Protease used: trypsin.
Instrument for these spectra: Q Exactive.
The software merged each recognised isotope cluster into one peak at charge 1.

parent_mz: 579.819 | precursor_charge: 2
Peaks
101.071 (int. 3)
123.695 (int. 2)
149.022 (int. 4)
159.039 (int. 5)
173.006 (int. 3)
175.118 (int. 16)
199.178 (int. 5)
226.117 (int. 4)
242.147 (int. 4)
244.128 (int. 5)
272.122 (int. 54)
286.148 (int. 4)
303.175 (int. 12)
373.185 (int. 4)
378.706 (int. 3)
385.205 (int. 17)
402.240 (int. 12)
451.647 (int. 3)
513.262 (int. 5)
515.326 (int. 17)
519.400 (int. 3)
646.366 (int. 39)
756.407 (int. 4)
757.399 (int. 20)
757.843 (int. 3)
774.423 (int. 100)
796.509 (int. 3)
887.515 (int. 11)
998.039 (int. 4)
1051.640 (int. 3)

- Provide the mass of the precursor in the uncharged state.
  By the relation M = (m/z − 1.00728) × 2, M is 1157.623 Da.

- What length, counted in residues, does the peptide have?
  9 residues in total.

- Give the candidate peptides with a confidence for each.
  [+43.0058]-DLIQMLVQR (90%)

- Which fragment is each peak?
  101.07 imm. Q | 159.04 b1 | 175.12 y1 | 242.15 internal IQ | 244.13 a2 | 272.12 b2 | 286.15 y2-NH3 | 303.18 y2 | 373.19 internal IQM | 385.21 b3 | 402.24 y3 | 513.26 b4 | 515.33 y4 | 646.37 y5 | 774.42 y6 | 887.52 y7

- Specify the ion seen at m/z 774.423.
  m/z 774.423, ion y6, the last 6 residues (QMLVQR), charge 1+.

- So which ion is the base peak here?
  The peak at m/z 774.423 belongs to y6, i.e. the last 6 residues (QMLVQR), charge 1+.